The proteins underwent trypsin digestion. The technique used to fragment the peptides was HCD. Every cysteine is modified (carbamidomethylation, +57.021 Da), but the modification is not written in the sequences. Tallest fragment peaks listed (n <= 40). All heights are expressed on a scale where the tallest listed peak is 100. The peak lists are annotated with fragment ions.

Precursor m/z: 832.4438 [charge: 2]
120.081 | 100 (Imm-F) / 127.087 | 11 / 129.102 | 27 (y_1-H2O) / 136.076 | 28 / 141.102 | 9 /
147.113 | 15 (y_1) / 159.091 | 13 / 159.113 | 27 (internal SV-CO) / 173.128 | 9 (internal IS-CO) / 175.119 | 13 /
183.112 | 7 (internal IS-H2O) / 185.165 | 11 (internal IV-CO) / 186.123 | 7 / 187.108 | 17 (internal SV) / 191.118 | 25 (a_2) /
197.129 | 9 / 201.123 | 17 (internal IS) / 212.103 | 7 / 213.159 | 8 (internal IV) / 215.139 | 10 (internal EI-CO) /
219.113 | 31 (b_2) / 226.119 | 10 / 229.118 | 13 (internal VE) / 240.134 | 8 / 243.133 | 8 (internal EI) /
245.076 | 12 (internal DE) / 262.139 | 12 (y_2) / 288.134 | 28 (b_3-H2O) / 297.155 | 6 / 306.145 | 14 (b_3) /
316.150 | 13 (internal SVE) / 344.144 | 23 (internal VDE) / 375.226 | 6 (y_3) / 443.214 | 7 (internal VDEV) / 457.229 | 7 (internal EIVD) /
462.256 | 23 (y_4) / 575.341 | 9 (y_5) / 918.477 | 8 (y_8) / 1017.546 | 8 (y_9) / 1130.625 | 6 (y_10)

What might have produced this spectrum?
1. FASVEIVDEVISLDK | 0.99